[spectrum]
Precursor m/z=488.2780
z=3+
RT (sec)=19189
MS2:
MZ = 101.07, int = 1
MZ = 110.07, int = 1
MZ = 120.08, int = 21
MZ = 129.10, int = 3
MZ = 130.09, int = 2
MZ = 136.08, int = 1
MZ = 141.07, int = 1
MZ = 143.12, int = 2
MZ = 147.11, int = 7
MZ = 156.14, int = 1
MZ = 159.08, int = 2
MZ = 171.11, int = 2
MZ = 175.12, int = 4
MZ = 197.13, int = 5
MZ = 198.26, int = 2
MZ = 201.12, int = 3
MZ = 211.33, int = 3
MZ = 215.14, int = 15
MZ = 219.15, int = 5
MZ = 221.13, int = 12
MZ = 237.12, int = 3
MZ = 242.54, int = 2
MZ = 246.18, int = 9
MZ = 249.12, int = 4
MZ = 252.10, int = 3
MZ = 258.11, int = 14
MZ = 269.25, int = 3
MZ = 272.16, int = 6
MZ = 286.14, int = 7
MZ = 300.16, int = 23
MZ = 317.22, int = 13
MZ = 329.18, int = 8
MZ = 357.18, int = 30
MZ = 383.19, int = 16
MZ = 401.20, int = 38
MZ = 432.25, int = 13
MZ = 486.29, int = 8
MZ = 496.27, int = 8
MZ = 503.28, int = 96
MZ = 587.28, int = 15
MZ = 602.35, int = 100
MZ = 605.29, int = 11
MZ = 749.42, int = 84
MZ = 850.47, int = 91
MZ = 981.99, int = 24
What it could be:
* TLGEIVTFVADAVK - 99%
Chemical formula: C67H111N15O21
Theoretical neutral mass: 1461.8079 Da
Error: +2.9 ppm
Bonds covered: 11 of 13
From protein: Pyrophosphate--fructose 6-phosphate 1-phosphotransferase (BN1205_067980, B9Q857)
Location: 915-928
Precursor neutral mass: 1461.812 Da
Peaks accounted for:
mz,ion
120.08,imm(F)
129.10,y_1-H2O
130.09,y_1-NH3
143.12,int LG-CO
147.11,y_1
171.11,int LG
197.13,b_2-H2O
201.12,int VT
215.14,b_2
221.13,int TF-CO
246.18,y_2
249.12,int TF
258.11,int ADA
272.16,b_3
286.14,int VAD
300.16,int LGE
317.22,y_3
357.18,int VADA
383.19,b_4-H2O
401.20,b_4
432.25,y_4
503.28,y_5
602.35,y_6
749.42,y_7
850.47,y_8

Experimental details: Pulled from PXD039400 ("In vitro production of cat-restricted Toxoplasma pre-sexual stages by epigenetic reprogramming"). Species in the dataset: Homo sapiens and Toxoplasma gondii RH. Experimental condition: strain: RH AP2XII-1 mAID / AP2XI-2 mAID; material: infected human foreskin fibroblast cells; genotype: AP2XII-1 and AP2XI-2 conditional double knockdown (auxin-inducible degron); treatment: indole-3-acetic acid (AP2 depletion); time: 48 h; medium: DMEM with 10% fetal bovine serum. Peptides were produced with trypsin as the protease. Recorded on Q Exactive HF.